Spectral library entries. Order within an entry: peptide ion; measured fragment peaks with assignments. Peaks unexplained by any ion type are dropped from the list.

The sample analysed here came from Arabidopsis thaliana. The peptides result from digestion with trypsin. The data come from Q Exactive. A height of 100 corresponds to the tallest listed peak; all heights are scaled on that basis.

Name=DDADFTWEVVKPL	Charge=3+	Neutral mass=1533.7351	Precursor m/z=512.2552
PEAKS
159.093 <100> [W immonium]
229.156 <96> [y_2]
120.082 <52> [F immonium]
231.063 <31> [b_2]
357.250 <30> [y_3]
228.173 <29> [internal-VK]
417.128 <23> [b_4]
203.067 <22> [a_2]
201.125 <20> [internal-EV-CO]
302.101 <18> [b_3]
316.132 <13> [internal-WE]
288.136 <12> [internal-TW]
229.120 <12> [internal-EV]
211.145 <11> [y_2-H2O]
417.181 <8> [internal-TWE]
456.321 <7> [y_4]
555.392 <6> [y_5]
684.429 <6> [y_6]
666.419 <5> [y_6-H2O]
Confidence: secure

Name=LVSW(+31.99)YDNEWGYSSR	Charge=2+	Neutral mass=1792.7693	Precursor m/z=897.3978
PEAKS
1276.531 <100> [y_10]
185.166 <78> [a_2]
1113.466 <56> [y_9]
569.271 <54> [y_5]
755.352 <53> [y_6]
213.161 <43> [b_2]
998.440 <43> [y_8]
306.110 <38> [internal-SW(+31.99)]
1581.638 <32> [y_12]
349.185 <32> [y_3]
288.100 <21> [internal-SW(+31.99)-H2O]
136.077 <17> [Y immonium]
175.120 <17> [y_1]
884.388 <16> [y_7]
512.251 <14> [y_4]
159.093 <14> [W immonium]
300.194 <14> [b_3]
262.153 <11> [y_2]
536.217 <10> [internal-EWGY]
1564.617 <10> [y_12-NH3]
1563.625 <9> [y_12-H2O]
1259.509 <9> [y_10-NH3]
187.109 <7> [internal-VS]
Confidence: probable